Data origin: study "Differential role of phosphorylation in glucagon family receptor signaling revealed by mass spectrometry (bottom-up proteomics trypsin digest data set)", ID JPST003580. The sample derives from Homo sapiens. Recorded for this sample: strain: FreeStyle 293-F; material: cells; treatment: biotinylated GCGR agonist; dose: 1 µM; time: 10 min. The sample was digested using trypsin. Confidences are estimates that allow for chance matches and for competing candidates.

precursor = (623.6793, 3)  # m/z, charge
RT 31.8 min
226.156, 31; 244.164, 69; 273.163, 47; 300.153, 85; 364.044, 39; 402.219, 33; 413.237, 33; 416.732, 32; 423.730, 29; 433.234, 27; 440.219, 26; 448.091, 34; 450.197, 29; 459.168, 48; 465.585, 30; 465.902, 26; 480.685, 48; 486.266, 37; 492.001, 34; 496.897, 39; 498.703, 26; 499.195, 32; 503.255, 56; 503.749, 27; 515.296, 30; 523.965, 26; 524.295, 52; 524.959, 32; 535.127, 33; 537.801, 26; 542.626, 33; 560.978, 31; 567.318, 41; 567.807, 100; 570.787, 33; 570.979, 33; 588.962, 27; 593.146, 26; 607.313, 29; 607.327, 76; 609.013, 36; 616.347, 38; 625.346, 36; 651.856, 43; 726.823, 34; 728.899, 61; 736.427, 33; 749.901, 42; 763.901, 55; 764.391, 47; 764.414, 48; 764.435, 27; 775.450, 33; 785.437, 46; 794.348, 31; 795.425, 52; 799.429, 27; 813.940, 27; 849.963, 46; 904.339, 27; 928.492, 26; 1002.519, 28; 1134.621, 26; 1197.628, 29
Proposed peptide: (cam)-IELHGKPIEVEHSVPK
Probability correct: 85%
Mods: carbamidomethylation on the N-terminus | Backbone bonds with an ion: 10 of 15 | Protein match: Insulin-like growth factor 2 mRNA-binding protein 3 (IGF2BP3, O00425) | Position in protein: 61-76 | Organism: Homo sapiens | Measured neutral mass: 1868.016 Da
Annotation:
* 567.807 = y10²⁺
* 300.153 = b2
* 244.164 = y2
* 728.899 = y13²⁺
* 763.901 = b13²⁺
* 795.425 = y7
* 849.963 = y15²⁺
* 785.437 = y14²⁺
* 651.856 = b11²⁺
* 567.318 = y5
* 486.266 = y13³⁺
* 413.237 = b3
* 416.732 = b7²⁺
* 226.156 = y2-H2O
* 607.313 = b5
* 537.801 = b9²⁺
* 1134.621 = y10